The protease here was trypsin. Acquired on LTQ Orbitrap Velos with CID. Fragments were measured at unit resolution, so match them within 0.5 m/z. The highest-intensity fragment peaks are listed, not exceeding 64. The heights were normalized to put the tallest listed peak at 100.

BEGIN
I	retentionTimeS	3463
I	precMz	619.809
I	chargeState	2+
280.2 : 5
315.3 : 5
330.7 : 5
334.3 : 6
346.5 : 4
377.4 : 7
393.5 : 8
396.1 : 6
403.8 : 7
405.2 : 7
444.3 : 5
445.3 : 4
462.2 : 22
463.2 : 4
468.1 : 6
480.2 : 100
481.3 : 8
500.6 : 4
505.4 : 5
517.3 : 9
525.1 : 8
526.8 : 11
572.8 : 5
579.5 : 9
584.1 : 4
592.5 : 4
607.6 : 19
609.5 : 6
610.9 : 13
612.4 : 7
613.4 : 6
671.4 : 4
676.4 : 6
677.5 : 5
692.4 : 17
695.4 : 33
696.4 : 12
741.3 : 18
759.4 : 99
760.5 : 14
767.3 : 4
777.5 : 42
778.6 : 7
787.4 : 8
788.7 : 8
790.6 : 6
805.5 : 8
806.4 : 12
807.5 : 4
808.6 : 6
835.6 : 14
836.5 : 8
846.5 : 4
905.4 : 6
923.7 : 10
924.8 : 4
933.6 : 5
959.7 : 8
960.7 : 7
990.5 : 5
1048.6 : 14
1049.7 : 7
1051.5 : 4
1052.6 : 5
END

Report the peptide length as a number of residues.
The peptide is 12 residues long.

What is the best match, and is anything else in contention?
M(+15.99)SVQPTVSLGGF (prob. 0.99)

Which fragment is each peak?
y3 = 280.2, b3 = 334.3, y4 = 393.5, b4-H2O = 444.3, b4 = 462.2, b4 iso1 = 463.2, y5 = 480.2, y5 iso1 = 481.3, y6 = 579.5, prec-H2O^2 = 610.9, b7-H2O = 741.3, b7 = 759.4, b7 iso1 = 760.5, y8 = 777.5, y8 iso1 = 778.6, b8 = 846.5, y9 = 905.4, b9 = 959.7

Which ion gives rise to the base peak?
At m/z 480.2: y5, corresponding to the last 5 residues (SLGGF), charge 1+.